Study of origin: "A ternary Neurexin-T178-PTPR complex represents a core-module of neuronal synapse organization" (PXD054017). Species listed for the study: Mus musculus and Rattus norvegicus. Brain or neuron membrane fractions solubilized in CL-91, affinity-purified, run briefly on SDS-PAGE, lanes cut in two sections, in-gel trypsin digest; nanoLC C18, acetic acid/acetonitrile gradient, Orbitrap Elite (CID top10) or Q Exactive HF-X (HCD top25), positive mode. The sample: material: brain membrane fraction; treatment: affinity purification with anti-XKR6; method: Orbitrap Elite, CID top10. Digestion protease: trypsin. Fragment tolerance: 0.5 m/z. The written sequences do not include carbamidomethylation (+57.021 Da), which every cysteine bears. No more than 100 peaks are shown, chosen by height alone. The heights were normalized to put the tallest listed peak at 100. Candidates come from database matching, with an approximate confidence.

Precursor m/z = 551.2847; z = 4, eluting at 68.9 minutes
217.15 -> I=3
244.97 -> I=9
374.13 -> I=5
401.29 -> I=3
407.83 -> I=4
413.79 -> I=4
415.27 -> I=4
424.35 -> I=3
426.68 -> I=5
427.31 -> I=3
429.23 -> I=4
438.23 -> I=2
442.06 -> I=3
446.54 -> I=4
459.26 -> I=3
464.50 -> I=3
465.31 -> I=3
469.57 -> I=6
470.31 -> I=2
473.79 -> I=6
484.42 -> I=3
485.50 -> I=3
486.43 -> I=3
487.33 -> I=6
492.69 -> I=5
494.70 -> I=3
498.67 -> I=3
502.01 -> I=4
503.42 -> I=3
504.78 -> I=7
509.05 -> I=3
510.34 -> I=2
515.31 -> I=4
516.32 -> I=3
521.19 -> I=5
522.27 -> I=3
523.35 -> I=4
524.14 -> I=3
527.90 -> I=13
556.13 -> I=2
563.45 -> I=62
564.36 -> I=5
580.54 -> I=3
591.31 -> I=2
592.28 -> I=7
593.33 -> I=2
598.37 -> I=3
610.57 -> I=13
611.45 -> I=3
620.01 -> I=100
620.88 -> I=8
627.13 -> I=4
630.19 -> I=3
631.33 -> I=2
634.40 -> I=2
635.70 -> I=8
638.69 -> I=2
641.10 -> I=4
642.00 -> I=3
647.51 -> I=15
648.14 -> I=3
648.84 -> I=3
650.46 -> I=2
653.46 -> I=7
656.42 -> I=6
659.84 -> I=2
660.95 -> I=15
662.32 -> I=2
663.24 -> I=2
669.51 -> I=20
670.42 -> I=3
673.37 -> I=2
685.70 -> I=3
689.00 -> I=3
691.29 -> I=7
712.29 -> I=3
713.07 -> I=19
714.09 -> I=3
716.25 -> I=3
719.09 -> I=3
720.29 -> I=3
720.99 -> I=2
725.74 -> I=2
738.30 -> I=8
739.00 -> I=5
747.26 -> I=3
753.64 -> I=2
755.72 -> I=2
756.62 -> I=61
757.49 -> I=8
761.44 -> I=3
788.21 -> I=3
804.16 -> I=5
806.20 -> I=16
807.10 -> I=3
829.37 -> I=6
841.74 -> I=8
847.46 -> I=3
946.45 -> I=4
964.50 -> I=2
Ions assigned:
  527.90 y9++
  563.45 y10++
  620.01 y11++
  669.51 y12++
  713.07 y13++
  756.62 y14++
  806.20 y15++
  610.57 y17+++
  244.97 b2
  374.13 b3
  521.19 b4
  592.28 b5
  691.29 b6
  964.50 b9
  647.51 y18-H2O+++
  841.74 y16++ or b16-H2O++
  593.33 b5 isotope
Ranked matches:
1. DEEFAVSSVLASDVIHATRR - near certain, 99%
Error: +0.9 ppm
Bonds covered: 10 of 19
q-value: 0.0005
Protein's organism: Mus musculus
Order not shown by the fragments: D1-E2, S12-R20